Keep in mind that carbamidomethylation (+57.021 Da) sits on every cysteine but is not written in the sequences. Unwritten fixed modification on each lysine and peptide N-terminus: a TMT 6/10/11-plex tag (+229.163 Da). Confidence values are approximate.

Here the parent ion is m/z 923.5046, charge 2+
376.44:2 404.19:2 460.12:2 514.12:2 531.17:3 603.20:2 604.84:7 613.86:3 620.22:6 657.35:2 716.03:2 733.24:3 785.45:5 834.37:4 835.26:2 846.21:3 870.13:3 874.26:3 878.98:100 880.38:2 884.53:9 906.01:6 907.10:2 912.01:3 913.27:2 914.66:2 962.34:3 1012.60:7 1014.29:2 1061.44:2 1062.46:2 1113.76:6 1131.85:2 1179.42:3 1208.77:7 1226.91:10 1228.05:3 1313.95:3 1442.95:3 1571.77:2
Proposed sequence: IITEVVQTLSEENAA
Est. probability: 99%
Modifications: only the fixed ones
Molecular formula: C77[13C]4H137N18[15N]O29
Explained intensity: 34%
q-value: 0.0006
Source protein: SWIB/MDM2 and DEK domain protein (PAPYR_3864, A0ABQ8UNX2)
Protein's organism: Paratrimastix pyriformis
Specificity: one end was not made by the enzyme
Order not fixed by the main ion series: I1-V5, N13-A15
Fragment assignments:
  1226.91 b9
  884.53 b6
  1012.60 b7
  1208.77 b9-H2O
  620.22 y6
  1113.76 b8
  785.45 b5
  834.37 y8
  962.34 y9
  733.24 y7
  1442.95 b11
  1313.95 b10
  1228.05 b9 13C
  914.66 p-H2O 2+
  603.20 y6-NH3
  404.19 y4
  835.26 y8 13C
  1571.77 b12

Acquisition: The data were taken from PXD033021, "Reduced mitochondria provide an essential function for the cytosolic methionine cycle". In terms of species, the sample is from Paratrimastix pyriformis. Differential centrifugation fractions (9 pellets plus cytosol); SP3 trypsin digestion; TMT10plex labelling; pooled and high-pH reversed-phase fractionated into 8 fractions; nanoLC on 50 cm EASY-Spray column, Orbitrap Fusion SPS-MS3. For digestion, trypsin was used. The peptide ions were fragmented by CID; the mass spectrometer was Orbitrap Fusion. Fragment m/z values are accurate only to about 0.5.